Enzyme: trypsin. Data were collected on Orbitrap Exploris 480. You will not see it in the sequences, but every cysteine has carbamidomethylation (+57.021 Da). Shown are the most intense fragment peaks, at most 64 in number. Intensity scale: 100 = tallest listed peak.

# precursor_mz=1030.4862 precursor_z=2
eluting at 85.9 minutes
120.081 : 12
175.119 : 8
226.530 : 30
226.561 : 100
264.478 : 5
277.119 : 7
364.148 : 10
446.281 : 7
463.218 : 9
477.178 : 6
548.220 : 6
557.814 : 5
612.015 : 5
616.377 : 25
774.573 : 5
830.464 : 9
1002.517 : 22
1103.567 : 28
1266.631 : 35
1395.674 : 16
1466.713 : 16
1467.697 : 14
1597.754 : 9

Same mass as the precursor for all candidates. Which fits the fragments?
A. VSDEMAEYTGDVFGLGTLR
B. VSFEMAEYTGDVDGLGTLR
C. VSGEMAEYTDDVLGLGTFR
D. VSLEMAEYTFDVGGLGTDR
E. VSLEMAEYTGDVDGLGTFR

VSFEMAEYTGDVDGLGTLR, listed as B.

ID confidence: 0.99
Labelled peaks:
- 1266.631: y12
- 1103.567: y11
- 616.377: y6
- 1002.517: y10
- 1466.713: y14
- 1395.674: y13
- 120.081: F immonium
- 364.148: int(SFE)
- 1597.754: y15
- 830.464: y8
- 463.218: b4
- 175.119: y1
- 277.119: int(FE)